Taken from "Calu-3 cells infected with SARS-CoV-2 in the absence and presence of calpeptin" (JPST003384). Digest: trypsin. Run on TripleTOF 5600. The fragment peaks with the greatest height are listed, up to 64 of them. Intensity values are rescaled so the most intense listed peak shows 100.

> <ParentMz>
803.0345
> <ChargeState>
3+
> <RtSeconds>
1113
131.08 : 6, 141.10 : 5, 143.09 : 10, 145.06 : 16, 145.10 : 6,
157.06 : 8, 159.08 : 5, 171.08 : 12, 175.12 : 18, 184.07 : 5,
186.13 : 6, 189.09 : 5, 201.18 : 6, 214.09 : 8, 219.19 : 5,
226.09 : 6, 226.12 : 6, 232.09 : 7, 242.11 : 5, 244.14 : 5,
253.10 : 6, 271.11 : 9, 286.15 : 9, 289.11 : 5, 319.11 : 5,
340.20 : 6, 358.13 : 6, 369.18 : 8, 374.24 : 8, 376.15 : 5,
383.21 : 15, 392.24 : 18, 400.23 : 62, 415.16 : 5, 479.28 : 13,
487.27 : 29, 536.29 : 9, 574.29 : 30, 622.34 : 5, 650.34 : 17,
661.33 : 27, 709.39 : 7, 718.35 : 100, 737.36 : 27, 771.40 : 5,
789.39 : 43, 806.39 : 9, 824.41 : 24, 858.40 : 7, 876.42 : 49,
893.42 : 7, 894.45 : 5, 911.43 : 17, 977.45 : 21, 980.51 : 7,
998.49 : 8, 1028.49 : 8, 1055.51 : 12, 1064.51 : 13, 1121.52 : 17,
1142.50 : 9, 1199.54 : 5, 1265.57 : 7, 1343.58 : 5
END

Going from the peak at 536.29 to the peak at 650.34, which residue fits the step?
That is a gap of 114.05, so it matches asparagine (N) (residue mass 114.04).

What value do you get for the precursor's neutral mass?
2406.082 Da, found by subtracting 1.00728 from the m/z and multiplying the difference by 3.

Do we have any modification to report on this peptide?
Modified: yes (an iTRAQ 8-plex tag on the N-terminus).

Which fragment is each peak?
y1 +R = 175.12, y4 +PGA = 400.23, y5 +S = 487.27, y6 +S = 574.29, y7 +S = 661.33, y8 +G = 718.35, y9 +A = 789.39, y10 +S = 876.42, y11 +T = 977.45, y12 +S = 1064.51, y13 +G = 1121.52, y15 +GS = 1265.57, b1 +[iTRAQ8plex]-S = 392.24, b2 +S = 479.28, b3 +G = 536.29, b4 +N = 650.34, b5 +S = 737.36, b6 +S = 824.41, b7 +S = 911.43, b9 +SG = 1055.51, b11 +SG = 1199.54, b13 +SG = 1343.58, y3-NH3 = 286.15, y4-NH3 = 383.21, y10-H2O = 858.40, b6-H2O = 806.39, b7-H2O = 893.42, a4 = 622.34, int(SG) = 145.06, int(SSG) = 232.09, int(SPG) = 242.11, int(NSS-H2O) = 271.11, int(NSS) = 289.11, int(NSSS) = 376.15

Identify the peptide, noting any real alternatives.
[iTRAQ8plex]-SSGNSSSSGSGSGSTSAGSSSPGAR [0.99]

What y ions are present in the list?
y1, y4, y5, y6, y7, y8, y9, y10, y11, y12, y13 and y15.

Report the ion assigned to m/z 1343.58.
m/z 1343.58 is b13: the first 13 residues (SSGNSSSSGSGSG), charge 1+.

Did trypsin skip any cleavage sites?
There are none.